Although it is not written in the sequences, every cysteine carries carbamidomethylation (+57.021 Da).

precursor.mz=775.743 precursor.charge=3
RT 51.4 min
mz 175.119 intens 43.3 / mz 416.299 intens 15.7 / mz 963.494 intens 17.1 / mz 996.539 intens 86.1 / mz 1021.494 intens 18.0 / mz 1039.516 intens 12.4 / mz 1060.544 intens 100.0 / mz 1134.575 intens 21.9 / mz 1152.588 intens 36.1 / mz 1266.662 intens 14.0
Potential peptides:
- VTVVDHADTTLLPGEM(ox)VDLKR (0.90)
Chemical formula: C100H169N27O34S; Calculated monoisotopic mass: 2324.2046 Da; Intensity explained: 73%; Bond coverage: 6 of 20; Precursor neutral mass: 2324.207 Da
Matched peaks:
1060.544 → y9
175.119 → y1
1152.588 → b11
1134.575 → b11-18
1021.494 → b10-18
963.494 → y8
416.299 → y3
1039.516 → b10

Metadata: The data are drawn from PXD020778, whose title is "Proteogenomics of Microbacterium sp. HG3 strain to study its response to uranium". Sample species: Microbacterium sp. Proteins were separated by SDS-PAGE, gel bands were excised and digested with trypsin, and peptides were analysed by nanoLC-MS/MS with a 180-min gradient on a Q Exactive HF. Sample details: strain: HG3. Proteolytic enzyme: trypsin. The experiment used Q Exactive HF as its mass spectrometer.